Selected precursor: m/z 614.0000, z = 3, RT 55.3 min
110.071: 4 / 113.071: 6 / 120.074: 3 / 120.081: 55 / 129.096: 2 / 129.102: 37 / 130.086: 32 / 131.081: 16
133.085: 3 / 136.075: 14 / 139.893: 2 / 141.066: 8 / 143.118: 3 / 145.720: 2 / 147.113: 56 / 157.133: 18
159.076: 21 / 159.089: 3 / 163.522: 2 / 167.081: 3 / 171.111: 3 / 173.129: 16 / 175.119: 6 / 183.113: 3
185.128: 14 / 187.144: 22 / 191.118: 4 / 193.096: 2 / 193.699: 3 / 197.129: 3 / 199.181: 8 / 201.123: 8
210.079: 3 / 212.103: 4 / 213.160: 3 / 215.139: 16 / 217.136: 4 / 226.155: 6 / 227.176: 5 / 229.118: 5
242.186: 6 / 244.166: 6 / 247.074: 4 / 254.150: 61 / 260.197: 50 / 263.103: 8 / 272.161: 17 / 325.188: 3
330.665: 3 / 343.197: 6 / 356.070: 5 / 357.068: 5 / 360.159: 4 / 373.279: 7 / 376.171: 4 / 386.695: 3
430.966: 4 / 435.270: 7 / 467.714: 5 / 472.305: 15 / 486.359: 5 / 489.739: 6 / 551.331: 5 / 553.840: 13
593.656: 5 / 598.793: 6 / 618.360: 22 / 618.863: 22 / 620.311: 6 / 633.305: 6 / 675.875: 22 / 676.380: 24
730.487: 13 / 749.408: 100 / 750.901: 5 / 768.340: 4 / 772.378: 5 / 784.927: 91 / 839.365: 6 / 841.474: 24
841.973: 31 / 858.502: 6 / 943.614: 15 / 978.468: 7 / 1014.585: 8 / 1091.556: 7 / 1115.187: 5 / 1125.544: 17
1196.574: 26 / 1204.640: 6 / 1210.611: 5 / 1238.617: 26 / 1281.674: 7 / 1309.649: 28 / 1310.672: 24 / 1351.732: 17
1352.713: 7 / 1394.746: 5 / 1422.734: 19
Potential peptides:
  GTLAFDEYGRPFLIIK - probable
Share of listed intensity explained: 68% | Backbone bonds with an ion: 12 of 15 | Protein: T-complex protein 1 subunit epsilon (CCT5, P48643) | Protein's organism: Homo sapiens | Observed mass: 1838.978 Da | Order not fixed by the main ion series: G1-T2, G9-R10, P11-F12
Assignments: 749.408 y12++, 784.927 y13++, 254.150 b3-H2O, 147.113 y1, 120.081 immonium F, 260.197 y2, 129.102 y1-H2O, 130.086 y1-NH3, 841.973 y14++ isotope, 676.380 y11++ isotope, 841.474 y14++, 675.875 y11++, 618.863 y10++ isotope, 618.360 y10++, 187.144 y3++, 159.076 b2, 157.133 LA-CO internal, 272.161 b3, 215.139 TL internal, 131.081 a2, 943.614 y8, 472.305 y8++, 136.075 immonium Y, 185.128 LA internal, 730.487 y6, 553.840 y9++, 199.181 LI-CO internal, 141.066 b2-H2O, 263.103 FD internal, 373.279 y3, 343.197 b4, 244.166 a3, 242.186 y2-H2O, 227.176 LI internal, 486.359 y4, 325.188 b4-H2O, 197.129 TL-H2O internal

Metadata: Species: Homo sapiens. The spectra were recorded with HCD fragmentation.